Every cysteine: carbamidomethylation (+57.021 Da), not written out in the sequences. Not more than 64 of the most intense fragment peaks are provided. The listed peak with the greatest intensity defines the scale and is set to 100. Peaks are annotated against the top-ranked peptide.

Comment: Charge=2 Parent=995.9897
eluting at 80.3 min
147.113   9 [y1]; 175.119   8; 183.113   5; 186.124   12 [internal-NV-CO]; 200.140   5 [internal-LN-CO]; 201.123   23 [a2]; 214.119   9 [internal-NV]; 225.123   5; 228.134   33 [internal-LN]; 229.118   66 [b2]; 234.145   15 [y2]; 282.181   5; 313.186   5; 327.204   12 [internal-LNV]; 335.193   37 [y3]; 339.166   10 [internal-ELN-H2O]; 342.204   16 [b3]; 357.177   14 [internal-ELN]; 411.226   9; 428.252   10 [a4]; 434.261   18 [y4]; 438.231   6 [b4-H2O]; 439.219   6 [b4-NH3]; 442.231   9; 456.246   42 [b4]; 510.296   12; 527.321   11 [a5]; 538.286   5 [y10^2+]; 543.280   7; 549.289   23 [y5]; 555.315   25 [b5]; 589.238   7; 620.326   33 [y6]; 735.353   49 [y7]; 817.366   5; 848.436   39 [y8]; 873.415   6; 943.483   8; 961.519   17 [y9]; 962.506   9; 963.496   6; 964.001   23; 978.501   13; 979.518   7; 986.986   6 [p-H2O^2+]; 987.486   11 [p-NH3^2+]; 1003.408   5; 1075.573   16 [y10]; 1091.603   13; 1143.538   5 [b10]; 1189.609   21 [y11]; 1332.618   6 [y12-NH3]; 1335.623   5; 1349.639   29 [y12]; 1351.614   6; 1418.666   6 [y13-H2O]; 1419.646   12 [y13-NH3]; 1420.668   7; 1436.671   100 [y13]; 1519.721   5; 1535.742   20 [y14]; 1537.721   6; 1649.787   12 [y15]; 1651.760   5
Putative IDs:
#1 VELNVSCNNLLDADVTSK, very strong
Modifications: only the fixed ones; Molecular formula: C82H139N23O32S; Calculated mass: 1989.9677 Da; Error: -1.4 ppm; Cleavages seen: 16 of 17; From protein: Copine-3 (Cpne3, Q8BT60); Protein's organism: Mus musculus

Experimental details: Sample source (organism): Mus musculus. Conditions of this sample: strain: C57BL/6; material: jejunum enterocytes. Proteolysis: trypsin. Precursors were fragmented using HCD.